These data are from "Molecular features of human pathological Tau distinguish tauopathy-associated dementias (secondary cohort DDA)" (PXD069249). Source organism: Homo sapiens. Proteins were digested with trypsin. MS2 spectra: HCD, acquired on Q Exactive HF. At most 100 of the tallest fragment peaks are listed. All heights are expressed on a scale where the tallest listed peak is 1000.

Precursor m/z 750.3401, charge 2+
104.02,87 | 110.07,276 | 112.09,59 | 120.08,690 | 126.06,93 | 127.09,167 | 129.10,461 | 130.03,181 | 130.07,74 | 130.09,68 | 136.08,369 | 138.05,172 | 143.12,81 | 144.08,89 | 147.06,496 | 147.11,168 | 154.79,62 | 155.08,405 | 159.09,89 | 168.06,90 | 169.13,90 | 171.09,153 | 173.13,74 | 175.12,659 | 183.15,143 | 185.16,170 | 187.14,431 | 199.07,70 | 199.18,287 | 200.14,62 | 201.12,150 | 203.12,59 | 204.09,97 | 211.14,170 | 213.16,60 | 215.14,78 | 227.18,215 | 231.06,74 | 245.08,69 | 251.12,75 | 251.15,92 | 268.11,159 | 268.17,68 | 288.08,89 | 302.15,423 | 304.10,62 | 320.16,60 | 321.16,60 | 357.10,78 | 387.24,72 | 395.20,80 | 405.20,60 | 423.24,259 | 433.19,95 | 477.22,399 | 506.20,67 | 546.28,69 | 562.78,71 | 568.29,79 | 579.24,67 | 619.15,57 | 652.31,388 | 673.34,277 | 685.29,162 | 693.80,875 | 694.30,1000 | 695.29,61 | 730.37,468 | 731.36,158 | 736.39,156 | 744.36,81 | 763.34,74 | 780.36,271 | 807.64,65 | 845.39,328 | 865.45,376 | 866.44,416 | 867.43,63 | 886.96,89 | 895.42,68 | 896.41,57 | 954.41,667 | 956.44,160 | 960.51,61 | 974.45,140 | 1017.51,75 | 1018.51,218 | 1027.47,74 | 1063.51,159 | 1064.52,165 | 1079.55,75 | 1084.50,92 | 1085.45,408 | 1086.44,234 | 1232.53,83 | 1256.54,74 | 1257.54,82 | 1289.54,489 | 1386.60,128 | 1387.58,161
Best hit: IPGFMC[+71.0371]QGGDFTR
Match probability: 99%
PTMs: propionamide on C6 | Theoretical neutral mass: 1498.6697 Da | Share of listed intensity explained: 38% | Bonds covered: 9 of 12 | Precursor neutral mass: 1498.666 Da | Termini: one end was not made by the enzyme
Assignments:
112.09 → immonium R-NH3
120.08 → immonium F
175.12 → y1
183.15 → a2
211.14 → b2
268.17 → b3
302.15 → internal PGF
423.24 → y3
546.28 → b5
652.31 → y6
685.29 → y12-NH3^2
693.80 → y12^2
694.30 → y12^2 isotope
763.34 → y7-NH3
780.36 → y7
954.41 → y8
1085.45 → y9
1232.53 → y10
1289.54 → y11
1386.60 → y12